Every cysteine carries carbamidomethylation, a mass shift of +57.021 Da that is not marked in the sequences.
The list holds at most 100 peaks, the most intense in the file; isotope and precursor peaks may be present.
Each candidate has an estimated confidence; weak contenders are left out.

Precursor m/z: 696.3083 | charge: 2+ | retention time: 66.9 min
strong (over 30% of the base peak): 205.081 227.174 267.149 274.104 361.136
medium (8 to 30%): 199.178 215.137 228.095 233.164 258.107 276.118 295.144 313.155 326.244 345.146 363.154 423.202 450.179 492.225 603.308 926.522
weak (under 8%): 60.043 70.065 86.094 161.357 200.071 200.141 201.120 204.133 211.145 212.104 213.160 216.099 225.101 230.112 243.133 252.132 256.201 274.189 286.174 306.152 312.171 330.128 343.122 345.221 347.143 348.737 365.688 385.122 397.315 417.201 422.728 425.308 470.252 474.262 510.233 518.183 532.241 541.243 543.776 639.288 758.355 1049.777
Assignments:
- 205.081: y(2)+
- 276.118: y(3)+
- 363.154: y(4)+
- 450.179: y(5)+
- 295.144: b(2)+
- 423.202: b(3)+
- 510.233: b(4)+
- 258.107: y(3)-H2O+
- 492.225: b(4)-H2O+
- 639.288: b(5)-H2O+
- 267.149: a(2)+
- 216.099: int(QS)
- 274.104: int(SAD)
- 361.136: int(SSAD)
- 60.043: imm(S)
- 86.094: imm(L/I)
Match: FFQSFGDLSSADA
Confidence in the match: firm, 99%
PTMs: none | Molecular formula: C63H86N14O22 | Mass error: -1.5 ppm | Bond coverage: 7 of 12 | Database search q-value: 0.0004 | Specificity: one end was not made by the enzyme

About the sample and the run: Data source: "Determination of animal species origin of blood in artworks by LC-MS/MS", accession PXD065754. Conditions of this sample: extract: tryptic peptide digest. The peptides result from digestion with trypsin. Instrument | timsTOF HT.